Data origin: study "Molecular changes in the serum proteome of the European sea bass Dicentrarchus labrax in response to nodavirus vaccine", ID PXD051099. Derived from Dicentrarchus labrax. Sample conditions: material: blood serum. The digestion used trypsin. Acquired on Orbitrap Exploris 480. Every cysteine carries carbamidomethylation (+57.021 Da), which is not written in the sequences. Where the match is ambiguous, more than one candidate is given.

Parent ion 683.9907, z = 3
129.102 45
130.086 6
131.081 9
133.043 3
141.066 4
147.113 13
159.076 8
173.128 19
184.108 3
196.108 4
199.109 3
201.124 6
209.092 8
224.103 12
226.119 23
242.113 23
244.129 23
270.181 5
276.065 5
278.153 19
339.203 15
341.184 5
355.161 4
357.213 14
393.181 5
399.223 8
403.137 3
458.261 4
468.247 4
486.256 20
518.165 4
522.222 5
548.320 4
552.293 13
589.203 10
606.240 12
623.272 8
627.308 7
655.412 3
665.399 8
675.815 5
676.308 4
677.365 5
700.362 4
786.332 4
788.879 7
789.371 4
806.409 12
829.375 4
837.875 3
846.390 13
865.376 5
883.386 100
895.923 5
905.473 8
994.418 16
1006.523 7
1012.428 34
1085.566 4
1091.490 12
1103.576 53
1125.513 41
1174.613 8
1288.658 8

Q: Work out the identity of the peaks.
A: 1103.576 = y9 | 129.102 = y1-H2O | 242.113 = b3-H2O | 147.113 = y1 | 552.293 = y9 2+ | 846.390 = y14 2+ | 806.409 = y6 | 131.081 = a2 | 1174.613 = y10 | 159.076 = b2 | 905.473 = y7 | 1288.658 = y11 | 1006.523 = y8 | 788.879 = y13 2+ | 130.086 = y1-NH3 | 341.184 = b4-H2O | 895.923 = y15 2+ | 677.365 = y5 | 1085.566 = y9-H2O | 518.165 = internal-DCQN | 141.066 = b2-H2O | 548.320 = y4 | 837.875 = y14-NH3 2+ | 133.043 = immonium C(cam) | 403.137 = internal-CQN

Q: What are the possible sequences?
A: GTTVDCQNAPTVEECLKK [0.99]

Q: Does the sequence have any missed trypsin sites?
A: Yes, 1; the enzyme did not cut after K17.